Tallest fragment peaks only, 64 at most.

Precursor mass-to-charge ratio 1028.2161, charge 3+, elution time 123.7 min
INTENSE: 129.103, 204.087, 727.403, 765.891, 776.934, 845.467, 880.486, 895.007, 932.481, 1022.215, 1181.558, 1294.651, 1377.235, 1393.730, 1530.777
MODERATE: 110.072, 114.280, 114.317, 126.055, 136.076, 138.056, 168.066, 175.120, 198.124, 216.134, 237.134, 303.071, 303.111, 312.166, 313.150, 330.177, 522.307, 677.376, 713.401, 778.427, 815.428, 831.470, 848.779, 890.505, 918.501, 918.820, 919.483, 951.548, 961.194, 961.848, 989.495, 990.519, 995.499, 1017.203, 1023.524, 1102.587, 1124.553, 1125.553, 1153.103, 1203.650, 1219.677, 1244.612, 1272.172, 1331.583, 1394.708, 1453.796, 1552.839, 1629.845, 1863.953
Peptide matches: {"NSKPIHTTILNPHVHVIGEDAACIAYIR": 0.99}
Mods: none | Molecular formula: C137H220N40O39S | Share of listed intensity explained: 70% | Bonds covered: 18 of 27 | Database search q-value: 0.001 | Precursor neutral mass: 3081.626 Da | Stretches of unproven order: N1-S2, P4-I5, P12-H13, A21-I24, A25-I27
Peak assignments: 110.072 = H immonium; 136.076 = Y immonium; 175.120 = y1; 198.124 = int SK-H2O; 216.134 = int SK; 237.134 = int HV; 312.166 = b3-H2O; 313.150 = b3-NH3; 330.177 = b3; 522.307 = y4; 677.376 = b6; 727.403 = b13^2+; 765.891 = y14^2+; 776.934 = b14^2+; 778.427 = b7; 815.428 = y15^2+; 845.467 = b15^2+; 880.486 = y8; 895.007 = b16^2+; 932.481 = y17^2+; 951.548 = b17^2+; 961.194 = y26^3+; 989.495 = y18^2+; 995.499 = y9; 1022.215 = p-H2O^3+; 1102.587 = y20^2+; 1124.553 = y10; 1125.553 = y10 13C; 1153.103 = y21^2+; 1181.558 = y11; 1203.650 = y22^2+; 1219.677 = b11; 1272.172 = y23^2+; 1294.651 = y12; 1377.235 = y25^2+; 1393.730 = y13; 1453.796 = b13; 1530.777 = y14; 1552.839 = b14; 1629.845 = y15; 1863.953 = y17

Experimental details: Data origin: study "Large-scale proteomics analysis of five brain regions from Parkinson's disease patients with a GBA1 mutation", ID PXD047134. Species of origin: Homo sapiens. Sample conditions: material: brain tissue; clinical group: idiopathic Parkinson's disease. Digested with trypsin. The instrument in this experiment was Q Exactive HF; ions were fragmented by HCD.